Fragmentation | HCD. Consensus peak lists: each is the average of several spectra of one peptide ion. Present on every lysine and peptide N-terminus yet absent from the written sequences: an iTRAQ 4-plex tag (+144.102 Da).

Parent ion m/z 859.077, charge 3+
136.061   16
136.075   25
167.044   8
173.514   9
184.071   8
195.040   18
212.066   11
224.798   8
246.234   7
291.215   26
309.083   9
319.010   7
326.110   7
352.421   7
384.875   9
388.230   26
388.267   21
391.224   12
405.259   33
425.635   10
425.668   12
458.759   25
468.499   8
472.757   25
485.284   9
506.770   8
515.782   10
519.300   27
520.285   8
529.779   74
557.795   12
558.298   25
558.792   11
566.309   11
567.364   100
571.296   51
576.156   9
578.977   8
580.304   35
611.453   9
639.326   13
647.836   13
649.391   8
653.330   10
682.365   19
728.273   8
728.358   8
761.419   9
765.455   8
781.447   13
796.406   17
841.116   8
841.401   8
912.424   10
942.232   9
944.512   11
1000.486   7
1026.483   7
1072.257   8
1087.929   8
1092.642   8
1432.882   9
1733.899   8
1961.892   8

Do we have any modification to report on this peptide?
No reportable modification.

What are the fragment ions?
ion	m/z
y1 +K	291.215
y2 +N	405.259
y3 +N	519.300
y4 +Y	682.365
y5 +N	796.406
b4	781.447
b4²⁺	391.224
b5 +Y	944.512
b5²⁺	472.757
b6²⁺ +N	529.779
b7²⁺ +T	580.304
y2-NH3	388.230
b3-H2O	649.391
b7-H2O²⁺	571.296
b8-NH3²⁺	653.330
Imm-Y	136.075

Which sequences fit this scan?
* KYSNYNTYNNNDNYNNK (confident)

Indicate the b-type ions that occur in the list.
b4, b5, b6 and b7.

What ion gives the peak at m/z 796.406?
m/z 796.406, ion y5, the last 5 residues (NYNNK), charge 1+.